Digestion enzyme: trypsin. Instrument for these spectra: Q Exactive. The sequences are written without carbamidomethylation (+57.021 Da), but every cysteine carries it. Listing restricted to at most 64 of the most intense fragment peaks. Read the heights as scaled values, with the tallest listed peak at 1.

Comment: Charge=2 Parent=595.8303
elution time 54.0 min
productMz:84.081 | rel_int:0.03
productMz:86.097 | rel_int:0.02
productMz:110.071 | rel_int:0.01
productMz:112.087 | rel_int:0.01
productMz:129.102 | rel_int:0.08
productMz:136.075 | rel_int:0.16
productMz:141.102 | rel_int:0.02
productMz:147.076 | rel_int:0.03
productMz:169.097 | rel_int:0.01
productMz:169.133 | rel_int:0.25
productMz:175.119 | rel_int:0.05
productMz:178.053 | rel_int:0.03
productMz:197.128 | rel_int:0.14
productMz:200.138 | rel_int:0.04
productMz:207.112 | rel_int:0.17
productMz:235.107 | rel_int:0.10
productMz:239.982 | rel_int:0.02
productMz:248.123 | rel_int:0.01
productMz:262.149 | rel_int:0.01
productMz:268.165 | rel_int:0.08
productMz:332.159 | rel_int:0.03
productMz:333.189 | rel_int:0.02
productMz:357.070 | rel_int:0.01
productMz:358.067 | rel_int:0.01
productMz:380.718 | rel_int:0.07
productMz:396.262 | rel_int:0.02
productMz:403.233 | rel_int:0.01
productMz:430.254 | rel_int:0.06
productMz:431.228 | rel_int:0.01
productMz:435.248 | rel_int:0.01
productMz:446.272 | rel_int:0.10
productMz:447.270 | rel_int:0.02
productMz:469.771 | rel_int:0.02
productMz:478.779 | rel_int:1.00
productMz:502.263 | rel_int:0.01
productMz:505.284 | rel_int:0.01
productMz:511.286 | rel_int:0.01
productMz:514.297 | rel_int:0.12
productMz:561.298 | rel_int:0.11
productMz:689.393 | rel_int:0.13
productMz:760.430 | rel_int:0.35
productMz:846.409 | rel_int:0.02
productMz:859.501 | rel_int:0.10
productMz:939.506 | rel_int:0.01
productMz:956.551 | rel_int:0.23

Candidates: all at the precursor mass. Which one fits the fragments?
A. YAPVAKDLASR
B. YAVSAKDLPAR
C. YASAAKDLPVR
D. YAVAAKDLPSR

YAPVAKDLASR, labeled A. Ion matches (b and y): 17 for A, 5 for B, 5 for C and 6 for D.

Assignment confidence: 99%
Fragment annotation: [(478.779, "y9++"), (760.430, "y7+"), (169.133, "int. PV-CO"), (956.551, "y9+"), (207.112, "a2+"), (136.075, "imm Y"), (197.128, "int. PV"), (689.393, "y6+"), (514.297, "y10++"), (561.298, "y5+"), (235.107, "b2+"), (859.501, "y8+"), (446.272, "y4+"), (268.165, "int. APV"), (380.718, "y7++"), (430.254, "y8++"), (175.119, "y1+"), (200.138, "int. AK"), (332.159, "b3+"), (84.081, "imm K-NH3"), (333.189, "y3+"), (86.097, "imm L/I"), (469.771, "y9-H2O++"), (396.262, "int. PVAK"), (141.102, "int. AP-CO"), (169.097, "int. AP"), (511.286, "int. PVAKD"), (431.228, "b4+"), (502.263, "b5+"), (262.149, "y2+"), (112.087, "imm R-NH3"), (403.233, "a4+")]